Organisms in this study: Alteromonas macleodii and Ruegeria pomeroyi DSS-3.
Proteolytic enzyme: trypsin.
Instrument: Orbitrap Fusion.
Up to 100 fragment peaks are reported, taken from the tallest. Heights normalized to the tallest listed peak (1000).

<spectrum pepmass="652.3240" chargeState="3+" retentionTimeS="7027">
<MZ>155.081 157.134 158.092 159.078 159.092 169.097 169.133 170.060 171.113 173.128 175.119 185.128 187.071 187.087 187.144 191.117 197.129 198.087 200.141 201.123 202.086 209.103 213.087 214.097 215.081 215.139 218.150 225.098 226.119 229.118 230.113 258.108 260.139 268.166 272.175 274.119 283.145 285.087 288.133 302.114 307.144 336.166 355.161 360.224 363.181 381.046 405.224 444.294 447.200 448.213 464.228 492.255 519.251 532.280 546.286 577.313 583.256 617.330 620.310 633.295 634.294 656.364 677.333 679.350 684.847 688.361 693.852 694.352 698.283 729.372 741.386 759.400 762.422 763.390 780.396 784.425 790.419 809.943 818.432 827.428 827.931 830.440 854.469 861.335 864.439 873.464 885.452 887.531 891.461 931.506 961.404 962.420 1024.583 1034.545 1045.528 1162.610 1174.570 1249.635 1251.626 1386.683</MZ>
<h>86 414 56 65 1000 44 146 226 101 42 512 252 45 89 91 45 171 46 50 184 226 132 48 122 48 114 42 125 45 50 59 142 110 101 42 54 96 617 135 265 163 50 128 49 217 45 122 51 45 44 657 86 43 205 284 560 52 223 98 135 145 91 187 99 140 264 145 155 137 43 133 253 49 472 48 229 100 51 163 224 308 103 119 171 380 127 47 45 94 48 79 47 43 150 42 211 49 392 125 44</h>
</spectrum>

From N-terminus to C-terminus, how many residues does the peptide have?
18 residues.

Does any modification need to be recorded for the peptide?
No modifications to list.

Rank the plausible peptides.
WDPVAHSGAGLTWLTGMR [0.99]

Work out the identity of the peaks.
175.119  y1
363.181  y3
464.228  y4
577.313  y5
763.390  y6
864.439  y7
1034.545  y9
1162.610  y11
1249.635  y12
1386.683  y13
693.852  y13²⁺
729.372  y14²⁺
827.428  y16²⁺
302.114  b2
158.092  y1-NH3
447.200  y4-NH3
684.847  y13-H2O²⁺
818.432  y16-H2O²⁺
1174.570  b12-H2O
274.119  a2
268.166  internal-PVA
405.224  internal-PVAH
492.255  internal-PVAHS
159.092  W immonium
694.352  y13²⁺+i
827.931  y16²⁺+i

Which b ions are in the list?
b2.